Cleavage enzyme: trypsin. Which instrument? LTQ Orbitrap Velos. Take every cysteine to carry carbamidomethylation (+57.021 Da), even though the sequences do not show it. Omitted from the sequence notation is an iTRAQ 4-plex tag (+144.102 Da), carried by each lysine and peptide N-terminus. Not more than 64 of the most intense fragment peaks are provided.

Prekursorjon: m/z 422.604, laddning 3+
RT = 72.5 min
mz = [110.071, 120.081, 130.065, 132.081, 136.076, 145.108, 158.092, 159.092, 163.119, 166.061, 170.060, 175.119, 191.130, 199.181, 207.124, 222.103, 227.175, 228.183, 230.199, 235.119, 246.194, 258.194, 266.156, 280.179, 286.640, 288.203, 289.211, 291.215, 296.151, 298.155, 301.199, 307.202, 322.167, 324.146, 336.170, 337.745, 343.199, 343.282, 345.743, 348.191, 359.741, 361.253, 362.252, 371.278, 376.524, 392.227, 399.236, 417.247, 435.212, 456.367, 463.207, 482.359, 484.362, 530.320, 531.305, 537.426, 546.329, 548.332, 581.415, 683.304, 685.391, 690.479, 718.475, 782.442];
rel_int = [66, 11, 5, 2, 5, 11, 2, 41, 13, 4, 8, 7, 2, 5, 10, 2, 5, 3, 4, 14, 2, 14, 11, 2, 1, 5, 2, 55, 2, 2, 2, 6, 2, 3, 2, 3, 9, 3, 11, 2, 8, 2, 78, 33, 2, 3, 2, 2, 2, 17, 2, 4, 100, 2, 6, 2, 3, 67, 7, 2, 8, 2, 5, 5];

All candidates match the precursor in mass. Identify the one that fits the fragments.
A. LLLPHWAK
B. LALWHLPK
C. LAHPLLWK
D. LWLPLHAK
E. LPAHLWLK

Chosen: A (LLLPHWAK). Compare the matched b and y ions: 12 for A, 2 for B, 2 for C, 3 for D and 2 for E.

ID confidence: 0.99
Peak annotations: 110.07 Imm-H | 145.11 tag ion | 159.09 Imm-W | 199.18 int. LL-CO | 207.12 int. PH-CO | 227.18 int. LL | 230.20 a1 | 235.12 int. PH | 258.19 b1 | 266.16 y3-NH3^2+ | 291.22 y1 | 296.15 int. HW-CO | 324.15 int. HW | 343.20 y4^2+ | 343.28 a2 | 359.74 b5^2+ | 362.25 y2 | 371.28 b2 | 456.37 a3 | 484.36 b3 | 530.32 y3-H2O | 531.31 y3-NH3 | 548.33 y3 | 581.42 b4 | 685.39 y4 | 690.48 a5 | 718.48 b5 | 782.44 y5